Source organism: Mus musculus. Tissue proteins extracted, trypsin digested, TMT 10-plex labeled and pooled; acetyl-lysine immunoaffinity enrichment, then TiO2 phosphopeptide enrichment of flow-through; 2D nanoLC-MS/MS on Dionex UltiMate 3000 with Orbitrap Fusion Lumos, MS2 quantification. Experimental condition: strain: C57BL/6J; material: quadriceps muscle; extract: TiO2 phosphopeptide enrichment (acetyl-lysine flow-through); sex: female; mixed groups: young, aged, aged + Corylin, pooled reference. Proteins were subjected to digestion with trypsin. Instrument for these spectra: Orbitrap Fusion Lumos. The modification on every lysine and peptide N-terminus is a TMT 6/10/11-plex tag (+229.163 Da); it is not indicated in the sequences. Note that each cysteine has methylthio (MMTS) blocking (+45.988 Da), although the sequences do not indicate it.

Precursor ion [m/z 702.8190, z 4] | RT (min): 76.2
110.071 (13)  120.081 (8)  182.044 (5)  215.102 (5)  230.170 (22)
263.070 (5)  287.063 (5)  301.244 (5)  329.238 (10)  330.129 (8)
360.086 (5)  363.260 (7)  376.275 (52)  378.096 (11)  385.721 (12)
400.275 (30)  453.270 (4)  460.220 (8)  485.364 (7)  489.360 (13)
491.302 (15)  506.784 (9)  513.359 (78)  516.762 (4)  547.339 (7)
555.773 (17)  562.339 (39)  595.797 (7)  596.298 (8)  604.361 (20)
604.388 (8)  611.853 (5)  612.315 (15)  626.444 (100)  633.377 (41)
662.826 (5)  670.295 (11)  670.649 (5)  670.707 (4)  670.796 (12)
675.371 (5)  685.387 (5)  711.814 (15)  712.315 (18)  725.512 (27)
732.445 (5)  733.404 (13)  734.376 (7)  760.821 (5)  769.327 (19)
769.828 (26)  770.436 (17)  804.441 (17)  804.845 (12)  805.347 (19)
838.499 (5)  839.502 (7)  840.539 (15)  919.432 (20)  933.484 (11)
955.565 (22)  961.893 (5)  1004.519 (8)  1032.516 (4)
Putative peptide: VAILVDDM[Oxidation]ADT[Phospho]CGTICHAADK 98%
Mods: oxidation on M8 and phosphorylation on T11 | Formula: C107[13C]8H193N26[15N]2O40PS5 | Theoretical neutral mass: 2807.2479 Da | Precursor error: -0.4 ppm | Explained intensity: 76% | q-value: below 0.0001 | Stretches of unproven order: M8-T11, G13-T14
Peak annotations: 110.071 [imm(H)]; 215.102 [internal VD]; 230.170 [whole tag]; 263.070 [internal DM[Oxidation]]; 287.063 [internal CH]; 301.244 [a1]; 329.238 [b1]; 330.129 [internal VDD]; 376.275 [y1]; 378.096 [internal DDM[Oxidation]]; 385.721 [y5++]; 400.275 [b2]; 460.220 [y6++]; 485.364 [a3]; 491.302 [y2]; 513.359 [b3]; 516.762 [y7++]; 562.339 [y3]; 595.797 [y9++]; 596.298 [y9++ isotope]; 626.444 [b4]; 633.377 [y4]; 670.295 [y10++]; 670.796 [y10++ isotope]; 711.814 [y11-H3PO4++]; 712.315 [y11-H3PO4++ isotope]; 725.512 [b5]; 769.327 [y12-H3PO4++]; 769.828 [y12-H3PO4++ isotope]; 770.436 [y5]; 804.845 [y13-H3PO4++]; 805.347 [y13-H3PO4++ isotope]; 840.539 [b6]; 919.432 [y6]; 955.565 [b7]; 1032.516 [y7]